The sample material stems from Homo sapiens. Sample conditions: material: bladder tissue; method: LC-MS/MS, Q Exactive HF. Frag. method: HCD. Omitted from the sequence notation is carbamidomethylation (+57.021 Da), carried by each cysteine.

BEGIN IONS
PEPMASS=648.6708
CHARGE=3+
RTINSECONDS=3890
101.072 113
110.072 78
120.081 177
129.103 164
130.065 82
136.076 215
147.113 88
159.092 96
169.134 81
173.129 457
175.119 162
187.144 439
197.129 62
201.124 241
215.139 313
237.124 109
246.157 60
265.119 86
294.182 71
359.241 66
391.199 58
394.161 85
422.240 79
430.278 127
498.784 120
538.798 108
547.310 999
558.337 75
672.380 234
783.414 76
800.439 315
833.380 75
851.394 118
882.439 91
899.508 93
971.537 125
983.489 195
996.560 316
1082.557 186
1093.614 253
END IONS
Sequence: TVTYEWAPPVQNQALAR, very high, 99%
Modifications: none | Chemical formula: C88H134N24O26 | Theoretical neutral mass: 1942.9901 Da | Mass error: +0.2 ppm | Cleavages seen: 11 of 16 | Protein: Testin (TES, Q9UGI8) | Position in protein: 108-124 | Neutral mass: 1942.991 Da
Marked peaks: Imm-Q = 101.072, Imm-Y = 136.076, Imm-W = 159.092, int(PV-CO) = 169.134, a2 = 173.129, y1 = 175.119, int(PV) = 197.129, b2 = 201.124, int(TY-CO) = 237.124, y2 = 246.157, int(TY) = 265.119, int(PPV) = 294.182, y3 = 359.241, int(TYE) = 394.161, int(PPVQ) = 422.240, y4 = 430.278, y9^2 = 498.784, y10-NH3^2 = 538.798, y10^2 = 547.310, y5 = 558.337, y6 = 672.380, y7-NH3 = 783.414, y7 = 800.439, b7-H2O = 833.380, b7 = 851.394, y8 = 899.508, y9 = 996.560, y10 = 1093.614